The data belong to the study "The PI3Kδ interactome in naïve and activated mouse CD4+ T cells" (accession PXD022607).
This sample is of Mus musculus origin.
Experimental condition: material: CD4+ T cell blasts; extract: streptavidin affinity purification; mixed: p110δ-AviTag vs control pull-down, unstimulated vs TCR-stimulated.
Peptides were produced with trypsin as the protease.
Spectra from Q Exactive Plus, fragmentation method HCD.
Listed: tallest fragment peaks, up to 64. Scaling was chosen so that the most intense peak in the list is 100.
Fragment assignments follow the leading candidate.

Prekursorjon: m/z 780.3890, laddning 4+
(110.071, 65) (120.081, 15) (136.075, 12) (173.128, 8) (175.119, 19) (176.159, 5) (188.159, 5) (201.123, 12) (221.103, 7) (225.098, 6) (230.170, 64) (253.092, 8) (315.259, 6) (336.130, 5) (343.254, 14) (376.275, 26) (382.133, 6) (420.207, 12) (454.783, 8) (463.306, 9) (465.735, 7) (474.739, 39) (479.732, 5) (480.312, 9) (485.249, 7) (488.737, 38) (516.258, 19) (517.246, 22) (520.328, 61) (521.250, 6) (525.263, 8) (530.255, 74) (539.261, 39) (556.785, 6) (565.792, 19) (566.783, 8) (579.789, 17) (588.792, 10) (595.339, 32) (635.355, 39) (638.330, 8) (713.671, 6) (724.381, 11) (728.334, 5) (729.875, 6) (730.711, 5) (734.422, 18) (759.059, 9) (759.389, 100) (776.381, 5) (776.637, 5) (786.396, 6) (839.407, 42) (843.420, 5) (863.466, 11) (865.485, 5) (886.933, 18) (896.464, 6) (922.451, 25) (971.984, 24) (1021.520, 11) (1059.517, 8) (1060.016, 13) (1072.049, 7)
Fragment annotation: y1+ (376.275), y2+ (463.306), y3+ (520.328), y4+ (635.355), y5+ (734.422), y13++ (786.396), y14++ (843.420), y15++ (886.933), y16++ (922.451), y17++ (971.984), y18++ (1021.520), y19++ (1072.049), b1+ (343.254), b2+ (480.312), b3+ (595.339), b4+ (724.381), b5+ (839.407), b5++ (420.207), b6++ (488.737), b7++ (539.261), b8++ (588.792), b9++ (638.330), b6-H2O++ (479.732), b7-H2O++ (530.255), b8-H2O++ (579.789), a1+ (315.259), internal-TV-CO (173.128), internal-TV (201.123), internal-HD-CO (225.098), internal-HD (253.092), internal-HDE (382.133), H immonium (110.071), F immonium (120.081), tag ion (230.170)
Plausible peptides: {"[+229.1629]-LHDEDHTVVASNNGPAFTVEVDGSK[+229.1629], carrying a sodium ion in place of a proton (+21.982 Da) at an undetermined site": "90%"}
Species: Mus musculus | Precursor neutral mass: 3117.527 Da